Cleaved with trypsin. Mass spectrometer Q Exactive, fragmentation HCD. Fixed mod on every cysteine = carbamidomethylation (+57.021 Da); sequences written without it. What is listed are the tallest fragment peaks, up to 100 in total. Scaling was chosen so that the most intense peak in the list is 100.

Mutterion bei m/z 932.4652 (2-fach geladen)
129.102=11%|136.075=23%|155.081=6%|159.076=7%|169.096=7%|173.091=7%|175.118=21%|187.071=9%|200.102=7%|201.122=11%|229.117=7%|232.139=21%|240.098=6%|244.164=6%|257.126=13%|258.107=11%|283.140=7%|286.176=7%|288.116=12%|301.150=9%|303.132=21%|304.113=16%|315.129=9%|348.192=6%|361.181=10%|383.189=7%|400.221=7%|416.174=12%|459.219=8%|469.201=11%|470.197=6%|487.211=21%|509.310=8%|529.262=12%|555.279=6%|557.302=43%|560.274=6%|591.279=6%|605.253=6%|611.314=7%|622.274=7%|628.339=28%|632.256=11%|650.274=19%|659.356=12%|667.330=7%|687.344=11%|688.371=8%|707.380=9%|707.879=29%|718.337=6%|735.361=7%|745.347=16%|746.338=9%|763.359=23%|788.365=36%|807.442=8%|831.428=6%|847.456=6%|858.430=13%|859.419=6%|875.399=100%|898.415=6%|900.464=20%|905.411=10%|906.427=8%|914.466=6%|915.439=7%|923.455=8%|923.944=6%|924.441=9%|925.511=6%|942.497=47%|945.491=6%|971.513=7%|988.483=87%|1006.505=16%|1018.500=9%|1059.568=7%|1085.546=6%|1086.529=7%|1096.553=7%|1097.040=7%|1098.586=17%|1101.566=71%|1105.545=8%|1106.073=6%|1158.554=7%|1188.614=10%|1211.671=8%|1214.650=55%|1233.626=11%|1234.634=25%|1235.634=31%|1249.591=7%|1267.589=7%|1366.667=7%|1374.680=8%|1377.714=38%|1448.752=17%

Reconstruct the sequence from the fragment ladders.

At charge 2+, a precursor m/z of 932.4652 gives a neutral mass of 1862.916 Da.

In the y series, reading runs from the C-terminus and begins at water plus a proton (19.018):
y1 175.118: +156.100 = R
y2 232.139: +57.021 = G
y3 361.181: +129.042 = E
y5 557.302: +196.121 = tentatively P + V, order unknown
y6 628.339: +71.037 = A
y7 788.365: +160.026 = C(+57.02)
y8 875.399: +87.034 = S
y9 988.483: +113.084 = L/I
y10 1101.566: +113.083 = L/I
y11 1214.650: +113.084 = L/I
y12 1377.714: +163.064 = Y
y13 1448.752: +71.038 = A
Remaining mass between the last y ion and MH+: 415.17 = a gap of unknown composition

b series, read from the N-terminus, starting from a proton (1.007):
b2 159.076: +158.069 = tentatively A + S, or G + T, order unknown
b3 288.116: +129.040 = E
b4 416.174: +128.058 = Q
b5 487.211: +71.037 = A
b6 650.274: +163.063 = Y
b7 763.359: +113.085 = L/I

Putting the steps together: <gap 158.069>EQAYLLLSCA<gap 196.121>EGR. This is not a full sequence. Mass does not tell L from I, so L stands for either.

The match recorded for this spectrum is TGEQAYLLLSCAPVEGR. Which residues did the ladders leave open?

158.069 = TG (calculated 158.069)
196.121 = PV (calculated 196.121)
The whole peptide comes to 1862.920 Da, against 1862.916 measured.

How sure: confident
Explained peaks: 136.08 -> immonium Y | 159.08 -> b2 | 169.10 -> internal AP | 175.12 -> y1 | 187.07 -> internal GE | 200.10 -> internal QA | 201.12 -> internal LS | 229.12 -> internal VE | 232.14 -> y2 | 240.10 -> internal EQ-H2O | 258.11 -> internal EQ | 288.12 -> b3 | 315.13 -> internal GEQ | 348.19 -> internal AYL | 361.18 -> y3 | 383.19 -> internal PVEG | 416.17 -> b4 | 459.22 -> a5 | 469.20 -> b5-H2O | 487.21 -> b5 | 557.30 -> y5 | 611.31 -> y6-NH3 | 628.34 -> y6 | 650.27 -> b6 | 735.36 -> a7 | 745.35 -> b7-H2O | 746.34 -> b7-NH3 | 763.36 -> b7 | 788.37 -> y7 | 858.43 -> b8-H2O | 859.42 -> b8-NH3 | 875.40 -> y8 | 923.46 -> precursor-H2O^2 | 923.94 -> precursor-NH3^2 | 924.44 -> precursor-NH3^2 13C | 971.51 -> b9-H2O | 988.48 -> y9 | 1101.57 -> y10 | 1214.65 -> y11 | 1377.71 -> y12 | 1448.75 -> y13